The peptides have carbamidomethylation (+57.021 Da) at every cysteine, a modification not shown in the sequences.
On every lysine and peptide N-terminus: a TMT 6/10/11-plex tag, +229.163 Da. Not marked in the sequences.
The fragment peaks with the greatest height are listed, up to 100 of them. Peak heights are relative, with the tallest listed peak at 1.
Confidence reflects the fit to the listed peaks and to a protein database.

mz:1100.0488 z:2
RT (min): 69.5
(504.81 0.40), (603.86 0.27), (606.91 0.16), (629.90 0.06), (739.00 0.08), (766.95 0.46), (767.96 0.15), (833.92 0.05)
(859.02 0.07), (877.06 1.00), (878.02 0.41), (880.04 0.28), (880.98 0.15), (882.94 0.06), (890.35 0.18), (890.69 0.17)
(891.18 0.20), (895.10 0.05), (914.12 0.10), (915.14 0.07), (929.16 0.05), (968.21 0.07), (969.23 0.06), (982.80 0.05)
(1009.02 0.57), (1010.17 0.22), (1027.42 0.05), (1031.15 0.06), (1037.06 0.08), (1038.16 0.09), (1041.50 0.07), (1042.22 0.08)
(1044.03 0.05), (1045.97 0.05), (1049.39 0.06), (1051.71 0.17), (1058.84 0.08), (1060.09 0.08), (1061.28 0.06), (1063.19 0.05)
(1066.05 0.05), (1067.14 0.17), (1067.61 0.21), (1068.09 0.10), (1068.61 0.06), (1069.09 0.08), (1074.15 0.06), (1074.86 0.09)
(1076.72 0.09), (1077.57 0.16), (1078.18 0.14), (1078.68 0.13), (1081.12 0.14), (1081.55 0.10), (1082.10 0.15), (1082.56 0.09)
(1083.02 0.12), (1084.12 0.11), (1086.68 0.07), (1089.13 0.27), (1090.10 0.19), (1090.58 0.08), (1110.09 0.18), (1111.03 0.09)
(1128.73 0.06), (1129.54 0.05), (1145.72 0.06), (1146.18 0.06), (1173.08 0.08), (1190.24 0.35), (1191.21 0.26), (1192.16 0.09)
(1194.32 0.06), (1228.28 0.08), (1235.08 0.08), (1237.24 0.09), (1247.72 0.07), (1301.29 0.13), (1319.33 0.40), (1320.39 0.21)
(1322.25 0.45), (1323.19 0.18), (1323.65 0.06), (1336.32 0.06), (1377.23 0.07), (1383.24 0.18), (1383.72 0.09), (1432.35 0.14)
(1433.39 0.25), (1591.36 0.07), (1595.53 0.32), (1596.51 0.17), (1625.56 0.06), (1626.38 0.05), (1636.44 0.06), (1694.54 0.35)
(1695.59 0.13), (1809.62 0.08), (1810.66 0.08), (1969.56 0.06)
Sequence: CDVYIETPDTGGVFIAGR - confident
PTMs: only the fixed ones
Elemental formula: C94[13C]4H152N23[15N]O31S
Theoretical neutral mass: 2198.0881 Da
Bond coverage: 9 of 17
Protein match: Galactocerebrosidase (GALC, P54803)
Location: 564-581
Organism: Homo sapiens
Neutral mass: 2198.083 Da
Assigned peaks: b2 504.81; b3 603.86; a4 739.00; b4 766.95; b4 M+1 767.96; y9-H2O 859.02; y9 877.06; y9 M+1 878.02; b5 880.04; b5 M+1 880.98; b6 1009.02; b6 M+1 1010.17; a7 1082.10; y11 1089.13; y11 M+1 1090.10; parent-H2O++ 1090.58; b7 1110.09; b7 M+1 1111.03; y12 1190.24; y12 M+1 1191.21; y13-H2O 1301.29; y13 1319.33; y13 M+1 1320.39; b9 1322.25; b9 M+1 1323.19; y14 1432.35; y15 1595.53; y15 M+1 1596.51; b13 1636.44; y16 1694.54; y16 M+1 1695.59; y17 1809.62; y17 M+1 1810.66

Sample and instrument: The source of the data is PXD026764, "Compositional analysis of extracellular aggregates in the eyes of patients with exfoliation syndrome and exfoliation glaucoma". The sample originates from Homo sapiens. Lens capsule and aqueous humor from cataract surgery patients with exfoliation syndrome or exfoliation glaucoma were compared with cataract controls using TMT proteomics. The aim was to define the composition of exfoliation material and find biomarkers. Recorded for this sample: material: lens capsule; fraction: 21% acetonitrile elution step. The enzyme used for digestion was trypsin. Acquisition details: instrument Orbitrap Fusion, fragmentation CID. Fragment masses are of low resolution, good to about 0.5 m/z.